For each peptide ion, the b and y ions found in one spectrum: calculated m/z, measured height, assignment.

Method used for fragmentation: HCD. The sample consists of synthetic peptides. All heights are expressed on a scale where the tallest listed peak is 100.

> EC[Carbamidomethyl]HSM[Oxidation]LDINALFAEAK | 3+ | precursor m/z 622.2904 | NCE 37
147.113 23 y1
218.150 66 y2
257.589 1 b4 2+
283.153 2 y5 2+
290.081 2 b2
331.107 7 b5 2+
347.193 25 y3
387.649 2 b6 2+
418.230 59 y4
427.139 22 b3
445.163 16 b7 2+
501.705 2 b8 2+
514.171 17 b4
558.726 2 b9 2+
565.298 100 y5
594.245 4 b10 2+
661.207 28 b5
678.382 47 y6
749.419 32 y7
788.395 3 y14 2+
863.462 29 y8
889.318 54 b7
976.546 4 y9
1002.402 8 b8
1091.573 1 y10
1116.445 3 b9
1187.482 3 b10

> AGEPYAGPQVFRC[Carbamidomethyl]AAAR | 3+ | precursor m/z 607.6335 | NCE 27
129.066 8 b2
175.119 1 y1
258.108 8 b3
317.193 1 y3
352.685 1 y6 2+
355.161 1 b4
426.219 1 y7 2+
475.753 1 y8 2+
518.225 2 b5
539.782 1 y9 2+
548.261 1 y5
588.309 13 y10 2+
589.262 2 b6
616.819 42 y11 2+
646.283 1 b7
652.338 59 y12 2+
733.870 32 y13 2+
782.396 100 y14 2+
846.917 2 y15 2+
875.428 3 y16 2+

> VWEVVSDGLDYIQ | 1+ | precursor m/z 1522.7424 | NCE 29
147.076 6 y1
260.160 8 y2
286.155 28 b2
415.198 88 b3
423.224 5 y3
514.266 100 b4
538.251 4 y4
613.334 46 b5
700.366 14 b6
708.356 4 y6
815.393 18 b7
823.383 3 y7
872.415 21 b8
910.415 14 y8
985.499 20 b9
1009.484 7 y9
1100.526 27 b10
1263.589 17 b11
1376.673 8 b12

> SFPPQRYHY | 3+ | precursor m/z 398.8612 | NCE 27
160.074 1 y2 2+
182.081 4 y1
235.108 7 b2
319.140 2 y2
383.685 1 y5 2+
432.212 45 y6 2+
480.738 100 y7 2+
482.203 1 y3
554.272 1 y8 2+
638.305 1 y4
766.363 4 y5
863.416 25 y6